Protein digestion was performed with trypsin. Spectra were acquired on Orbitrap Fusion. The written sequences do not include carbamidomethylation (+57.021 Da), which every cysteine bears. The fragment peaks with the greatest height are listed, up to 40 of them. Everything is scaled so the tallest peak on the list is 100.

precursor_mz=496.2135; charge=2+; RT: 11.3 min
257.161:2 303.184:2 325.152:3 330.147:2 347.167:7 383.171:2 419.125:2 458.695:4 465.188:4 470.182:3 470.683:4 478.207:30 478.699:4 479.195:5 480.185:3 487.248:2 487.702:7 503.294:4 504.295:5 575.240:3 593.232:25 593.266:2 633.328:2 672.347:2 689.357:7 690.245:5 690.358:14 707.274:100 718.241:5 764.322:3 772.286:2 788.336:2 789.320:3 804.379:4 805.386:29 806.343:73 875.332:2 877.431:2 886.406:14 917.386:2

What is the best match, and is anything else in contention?
GQVNDMGDR (99%)

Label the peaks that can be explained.
347.167 [y3 +GDR], 478.207 [y4 +M], 593.232 [y5 +D], 707.274 [y6 +N], 806.343 [y7 +V], 690.245 [y6-NH3], 788.336 [y7-H2O], 789.320 [y7-NH3], 458.695 [y8-H2O++], 257.161 [a3], 487.702 [p-NH3++]

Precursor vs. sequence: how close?
The error is -6.5 ppm relative to the theoretical m/z of 496.2167.

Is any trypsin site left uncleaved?
Zero missed sites.

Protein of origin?
Elongation factor G (fusA, A0AA94F027, Flavobacterium columnare), residues 648 to 656 (not unique: other genes encoding it, 1).

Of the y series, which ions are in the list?
y3, y4, y5, y6 and y7.